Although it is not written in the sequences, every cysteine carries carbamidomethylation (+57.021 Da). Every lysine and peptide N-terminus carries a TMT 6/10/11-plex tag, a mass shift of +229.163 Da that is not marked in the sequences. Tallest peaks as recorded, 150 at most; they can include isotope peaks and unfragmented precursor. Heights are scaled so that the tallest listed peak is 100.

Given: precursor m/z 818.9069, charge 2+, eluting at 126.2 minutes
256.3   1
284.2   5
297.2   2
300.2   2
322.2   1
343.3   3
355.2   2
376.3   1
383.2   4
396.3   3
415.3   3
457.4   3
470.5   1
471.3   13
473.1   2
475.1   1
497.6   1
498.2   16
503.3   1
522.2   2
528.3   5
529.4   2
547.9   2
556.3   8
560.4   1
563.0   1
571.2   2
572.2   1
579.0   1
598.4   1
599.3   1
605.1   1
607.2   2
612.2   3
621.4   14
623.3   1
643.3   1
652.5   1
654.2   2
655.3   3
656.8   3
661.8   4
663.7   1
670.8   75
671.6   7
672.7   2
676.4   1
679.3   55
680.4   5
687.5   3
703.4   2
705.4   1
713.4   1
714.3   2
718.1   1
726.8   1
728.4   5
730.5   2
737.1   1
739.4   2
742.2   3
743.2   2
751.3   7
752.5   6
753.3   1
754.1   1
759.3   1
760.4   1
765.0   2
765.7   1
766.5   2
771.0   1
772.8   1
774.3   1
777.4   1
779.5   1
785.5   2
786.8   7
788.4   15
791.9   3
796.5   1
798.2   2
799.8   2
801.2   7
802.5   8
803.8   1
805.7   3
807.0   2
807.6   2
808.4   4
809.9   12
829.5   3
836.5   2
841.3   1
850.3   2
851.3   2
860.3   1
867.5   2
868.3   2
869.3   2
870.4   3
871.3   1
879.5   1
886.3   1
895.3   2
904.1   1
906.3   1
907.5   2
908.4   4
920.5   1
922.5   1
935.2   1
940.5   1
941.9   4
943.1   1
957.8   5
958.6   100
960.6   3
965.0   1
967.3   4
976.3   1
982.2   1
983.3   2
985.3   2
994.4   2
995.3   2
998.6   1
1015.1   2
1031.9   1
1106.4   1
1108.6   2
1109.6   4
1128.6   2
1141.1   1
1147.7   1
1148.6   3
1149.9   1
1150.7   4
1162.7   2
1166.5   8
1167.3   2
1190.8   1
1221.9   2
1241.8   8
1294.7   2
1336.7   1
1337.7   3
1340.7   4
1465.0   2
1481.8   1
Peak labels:
396.3: y3
679.3: y5
808.4: y6
1166.5: y10
1294.7: y11
343.3: b1
471.3: b2
655.3: b4
829.5: b6
958.6: b7
1340.7: b10
809.9: p-H2O^2
680.4: y5 isotope
Possible peptides:
#1 IQPSSSEPWVDY: firm
Chemical formula: C72[13C]4H110N15[15N]O24
Theoretical neutral mass: 1635.7983 Da
Error: +0.6 ppm
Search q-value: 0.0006
Taxon: Paratrimastix pyriformis
Observed mass: 1635.799 Da
Termini: one end was not made by the enzyme

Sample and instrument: In terms of species, the sample is from Paratrimastix pyriformis. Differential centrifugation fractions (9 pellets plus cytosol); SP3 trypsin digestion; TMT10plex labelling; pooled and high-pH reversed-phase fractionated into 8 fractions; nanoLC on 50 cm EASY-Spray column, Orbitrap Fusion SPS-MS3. Sample conditions: material: cells; tmt channels: differential centrifugation subcellular fractions (LOPIT). Proteins were proteolysed with trypsin. MS instrument: Orbitrap Fusion | fragmentation: CID. The fragment scans are low resolution (about ±0.5 m/z).